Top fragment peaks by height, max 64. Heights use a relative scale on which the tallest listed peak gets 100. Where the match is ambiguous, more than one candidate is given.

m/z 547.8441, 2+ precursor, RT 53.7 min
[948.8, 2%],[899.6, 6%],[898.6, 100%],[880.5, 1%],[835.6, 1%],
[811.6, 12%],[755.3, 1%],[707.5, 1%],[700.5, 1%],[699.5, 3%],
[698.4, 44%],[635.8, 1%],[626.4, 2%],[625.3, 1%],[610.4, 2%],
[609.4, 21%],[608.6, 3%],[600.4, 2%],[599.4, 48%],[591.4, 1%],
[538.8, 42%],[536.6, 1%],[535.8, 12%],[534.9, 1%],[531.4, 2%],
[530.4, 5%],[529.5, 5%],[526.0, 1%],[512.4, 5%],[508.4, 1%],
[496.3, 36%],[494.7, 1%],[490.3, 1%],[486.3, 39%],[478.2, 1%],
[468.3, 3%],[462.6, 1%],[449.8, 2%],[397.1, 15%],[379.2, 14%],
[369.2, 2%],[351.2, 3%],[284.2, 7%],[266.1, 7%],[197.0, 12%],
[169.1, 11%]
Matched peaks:
mz,ion
169.1,a2
197.0,b2
266.1,b3-H2O
284.2,b3
379.2,b4-H2O
397.1,b4
486.3,y4
496.3,b5
538.8,parent-H2O^2+
599.4,y5
600.4,y5 isotope
609.4,b6
610.4,b6 isotope
698.4,y6
699.5,y6 isotope
811.6,y7
898.6,y8
899.6,y8 isotope
Leading candidate: (+26.02)-AVSLVLPELK, probability 70%

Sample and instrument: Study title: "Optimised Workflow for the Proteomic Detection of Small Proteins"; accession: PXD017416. Source organism: Bacillus subtilis subsp. subtilis str. 168. The sample: strain: 168 trp+; material: cells (intracellular proteins); extract: Lys-C digest; method: LTQ Orbitrap Elite, CID. Ion dissociation was performed by CID. Low-resolution MS/MS; allow 0.5 m/z on fragment masses.